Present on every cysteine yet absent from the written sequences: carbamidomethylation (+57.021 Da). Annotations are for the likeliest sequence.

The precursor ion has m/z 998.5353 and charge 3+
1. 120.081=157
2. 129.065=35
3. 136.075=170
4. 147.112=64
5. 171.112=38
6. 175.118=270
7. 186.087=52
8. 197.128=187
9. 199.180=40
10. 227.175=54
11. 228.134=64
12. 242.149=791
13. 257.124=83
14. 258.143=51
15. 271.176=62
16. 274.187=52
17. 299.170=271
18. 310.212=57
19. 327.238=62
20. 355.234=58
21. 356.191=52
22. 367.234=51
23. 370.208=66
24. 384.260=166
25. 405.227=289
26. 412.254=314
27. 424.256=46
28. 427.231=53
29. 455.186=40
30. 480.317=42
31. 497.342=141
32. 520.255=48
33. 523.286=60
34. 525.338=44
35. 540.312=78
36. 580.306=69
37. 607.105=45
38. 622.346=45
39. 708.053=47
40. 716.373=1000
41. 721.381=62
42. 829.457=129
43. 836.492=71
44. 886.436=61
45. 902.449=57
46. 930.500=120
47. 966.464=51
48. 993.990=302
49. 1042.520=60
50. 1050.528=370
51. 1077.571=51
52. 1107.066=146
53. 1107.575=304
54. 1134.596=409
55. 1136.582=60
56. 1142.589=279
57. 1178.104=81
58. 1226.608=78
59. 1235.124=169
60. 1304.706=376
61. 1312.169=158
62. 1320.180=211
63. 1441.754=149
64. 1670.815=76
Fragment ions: 716.37 -> y6 | 242.15 -> b3 | 1134.60 -> y10 | 1304.71 -> y12 | 1050.53 -> y20 2+ | 412.25 -> b5 | 1107.58 -> y21 2+ iso1 | 993.99 -> y19 2+ | 405.23 -> y3 | 1142.59 -> y22 2+ | 299.17 -> internal-INA | 175.12 -> y1 | 1320.18 -> y26 2+ | 197.13 -> internal-PV | 1235.12 -> y24 2+ | 384.26 -> a5 | 120.08 -> immonium F | 1441.75 -> y13 | 1107.07 -> y21 2+ | 497.34 -> a6 | 829.46 -> y7 | 930.50 -> y8 | 257.12 -> internal-NAA | 1178.10 -> y23 2+ | 1226.61 -> y24-NH3 2+ | 1670.82 -> y16 | 370.21 -> internal-INAA | 228.13 -> internal-IN | 721.38 -> y13 2+ | 327.24 -> a4 | 886.44 -> y17 2+ | 355.23 -> b4 | 310.21 -> internal-IPV | 227.18 -> internal-LI | 274.19 -> y2 | 186.09 -> internal-NA | 356.19 -> internal-GINA | 1077.57 -> y9 | 520.26 -> y4 | 525.34 -> b6 | 199.18 -> internal-LI-CO | 171.11 -> internal-IG | 129.07 -> b2
Best hit: GALIGINAAILSQTGGN[Deamidated]HGIGFTIPVDMVR, probability 0.90
PTMs: deamidation on N17 | Molecular formula: C132H217N37O40S | Mass error: +1.2 ppm | Bonds covered: 23 of 29 | Measured neutral mass: 2992.584 Da | Order not fixed by the main ion series: G1-A2, S12-Q13, G15-N17, G19-I20, P25-V26

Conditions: The sample: organism: microbial mat metagenome (Epsilon- and Gammaproteobacteria); material: filamentous microbial biofilm; setting: shallow-water marine gas vent, about 3 m depth; extract: total protein, Laemmli buffer and urea, in-gel trypsin digest; method: label-free nanoLC-MS/MS, C18, Q Exactive HF, data-dependent acquisition. The protein sample was treated with trypsin for digestion.